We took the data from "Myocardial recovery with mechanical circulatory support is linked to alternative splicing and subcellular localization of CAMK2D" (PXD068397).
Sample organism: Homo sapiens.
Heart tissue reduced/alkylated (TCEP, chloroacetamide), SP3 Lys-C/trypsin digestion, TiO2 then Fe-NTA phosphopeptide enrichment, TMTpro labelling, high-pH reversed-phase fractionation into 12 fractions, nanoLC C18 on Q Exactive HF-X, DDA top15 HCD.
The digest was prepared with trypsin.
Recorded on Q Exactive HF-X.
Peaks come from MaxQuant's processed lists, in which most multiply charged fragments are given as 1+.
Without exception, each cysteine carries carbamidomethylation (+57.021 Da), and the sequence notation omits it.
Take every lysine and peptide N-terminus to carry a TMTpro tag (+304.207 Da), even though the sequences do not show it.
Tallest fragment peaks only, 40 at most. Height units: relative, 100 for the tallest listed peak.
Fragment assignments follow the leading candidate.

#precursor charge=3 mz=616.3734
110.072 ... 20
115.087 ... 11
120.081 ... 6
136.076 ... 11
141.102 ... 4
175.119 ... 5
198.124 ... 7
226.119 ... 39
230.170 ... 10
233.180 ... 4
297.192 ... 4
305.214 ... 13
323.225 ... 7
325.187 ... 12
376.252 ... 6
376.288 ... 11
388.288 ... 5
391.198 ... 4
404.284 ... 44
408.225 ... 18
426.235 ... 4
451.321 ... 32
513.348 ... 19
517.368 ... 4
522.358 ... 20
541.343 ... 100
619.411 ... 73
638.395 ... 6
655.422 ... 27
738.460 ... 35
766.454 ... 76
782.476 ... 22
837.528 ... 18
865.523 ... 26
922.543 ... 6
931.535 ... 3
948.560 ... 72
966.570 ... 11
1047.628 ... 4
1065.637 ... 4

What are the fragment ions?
{"y1": 451.321, "y2": 522.358, "y3": 619.411, "y4": 782.476, "b1": 404.284, "b2": 541.343, "b3": 638.395, "b4": 766.454, "b5": 865.523, "b6": 966.570, "b7": 1065.637, "b6-18": 948.560, "b7-18": 1047.628, "a1": 376.288, "a2": 513.348, "a4": 738.460, "a5": 837.528, "int PQ-28": 198.124, "int PQ": 226.119, "int PQV": 325.187, "int PQVT": 426.235, "immonium H": 110.072, "immonium Y": 136.076, "intact tag": 305.214}

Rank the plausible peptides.
VHPQVTVYPAK
Estimated probability: 99%
Alternatives: n/a